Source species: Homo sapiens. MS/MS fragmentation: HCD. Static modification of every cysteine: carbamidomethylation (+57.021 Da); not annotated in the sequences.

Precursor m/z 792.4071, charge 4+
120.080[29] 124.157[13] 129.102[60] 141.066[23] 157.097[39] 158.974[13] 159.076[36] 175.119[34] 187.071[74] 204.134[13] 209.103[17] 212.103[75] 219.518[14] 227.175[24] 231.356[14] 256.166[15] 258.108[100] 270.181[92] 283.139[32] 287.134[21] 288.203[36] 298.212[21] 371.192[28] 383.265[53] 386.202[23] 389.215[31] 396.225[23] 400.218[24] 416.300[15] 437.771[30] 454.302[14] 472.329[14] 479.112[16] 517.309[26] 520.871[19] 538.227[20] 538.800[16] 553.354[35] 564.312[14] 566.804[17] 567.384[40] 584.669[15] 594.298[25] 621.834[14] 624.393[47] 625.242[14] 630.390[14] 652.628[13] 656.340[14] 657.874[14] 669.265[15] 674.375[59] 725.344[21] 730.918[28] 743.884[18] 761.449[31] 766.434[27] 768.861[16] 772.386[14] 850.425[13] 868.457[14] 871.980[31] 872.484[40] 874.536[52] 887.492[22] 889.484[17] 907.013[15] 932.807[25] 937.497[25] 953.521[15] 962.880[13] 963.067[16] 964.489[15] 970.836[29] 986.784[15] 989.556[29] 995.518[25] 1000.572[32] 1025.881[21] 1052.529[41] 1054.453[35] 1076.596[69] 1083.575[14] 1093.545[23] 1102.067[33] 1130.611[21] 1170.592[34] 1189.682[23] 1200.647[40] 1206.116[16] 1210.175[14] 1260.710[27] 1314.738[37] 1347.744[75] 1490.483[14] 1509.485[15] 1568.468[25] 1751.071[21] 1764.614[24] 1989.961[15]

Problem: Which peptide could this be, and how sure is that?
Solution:
1. ADALTNAVAHVDDMPNALSALSDLHAHKLR (0.99)

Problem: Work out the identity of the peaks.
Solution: 258.108: b_3, 212.103: int PN, 1347.744: y_12, 187.071: b_2, 1076.596: y_9, 674.375: y_12(2+), 874.536: y_7, 624.393: y_5, 1052.529: y_19(2+), 872.484: y_16(2+) M+1, 288.203: y_2, 159.076: a_2, 553.354: y_4, 1170.592: y_21(2+), 175.119: y_1, 1102.067: y_20(2+), 283.139: int PNA, 761.449: y_6, 871.980: y_16(2+), 437.771: y_7(2+), 989.556: y_8, 730.918: y_13(2+), 371.192: b_4, 1260.710: y_11, 766.434: y_14(2+), 932.807: y_26(3+), 937.497: y_17(2+), 400.218: int ALTN, 1093.545: y_20-NH3(2+), 386.202: int TNAV, 396.225: int PNAL, 1189.682: y_10, 287.134: int TNA, 209.103: int AH, 1206.116: y_22(2+), 538.800: y_9(2+), 964.489: b_10, 416.300: y_3